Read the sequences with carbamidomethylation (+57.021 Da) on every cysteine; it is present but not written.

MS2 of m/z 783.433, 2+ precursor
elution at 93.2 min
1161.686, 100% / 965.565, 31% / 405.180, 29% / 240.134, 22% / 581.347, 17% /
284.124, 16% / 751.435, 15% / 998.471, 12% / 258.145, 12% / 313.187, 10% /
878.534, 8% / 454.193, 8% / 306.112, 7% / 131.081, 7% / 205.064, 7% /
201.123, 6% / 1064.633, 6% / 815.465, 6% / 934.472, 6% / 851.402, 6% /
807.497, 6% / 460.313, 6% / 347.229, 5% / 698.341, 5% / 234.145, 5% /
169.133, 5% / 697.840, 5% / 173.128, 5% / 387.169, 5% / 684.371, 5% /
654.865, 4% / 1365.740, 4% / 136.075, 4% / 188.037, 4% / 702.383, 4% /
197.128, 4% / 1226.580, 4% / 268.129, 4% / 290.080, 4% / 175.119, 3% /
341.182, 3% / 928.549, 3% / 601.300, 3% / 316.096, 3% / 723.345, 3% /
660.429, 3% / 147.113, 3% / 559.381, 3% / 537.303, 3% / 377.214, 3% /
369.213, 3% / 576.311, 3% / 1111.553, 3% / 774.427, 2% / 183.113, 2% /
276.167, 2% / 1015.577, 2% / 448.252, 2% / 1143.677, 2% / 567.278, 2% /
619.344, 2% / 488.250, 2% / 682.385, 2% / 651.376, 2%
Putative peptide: VTGM(ox)PVSAFTVILSK
How sure: high
Formula: C71H120N16O21S; Monoisotopic mass: 1564.8535 Da; Explained intensity: 69%; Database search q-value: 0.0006; Protein's organism: Homo sapiens; Measured neutral mass: 1564.851 Da; Termini: one end was not made by the enzyme; Order not fixed by the main ion series: V1-T2
Peaks accounted for: 147.113 [y1] | 234.145 [y2] | 347.229 [y3] | 460.313 [y4] | 559.381 [y5] | 660.429 [y6] | 807.497 [y7] | 878.534 [y8] | 965.565 [y9] | 1064.633 [y10] | 1161.686 [y11] | 581.347 [y11++] | 654.865 [y12++] | 1365.740 [y13] | 201.123 [b2] | 258.145 [b3] | 405.180 [b4] | 601.300 [b6] | 1143.677 [y11-H2O] | 183.113 [b2-H2O] | 240.134 [b3-H2O] | 341.182 [b4-CH4SO] | 387.169 [b4-H2O] | 537.303 [b6-CH4SO] | 173.128 [a2] | 751.435 [prec-CH4SO++] | 774.427 [prec-H2O++] | 169.133 [PV-CO internal] | 197.128 [PV internal] | 205.064 [GM(ox) internal] | 306.112 [TGM(ox) internal]

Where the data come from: Sampled organism(s): Homo sapiens. Protein cleavage by trypsin. These are HCD spectra acquired on Orbitrap Fusion Lumos.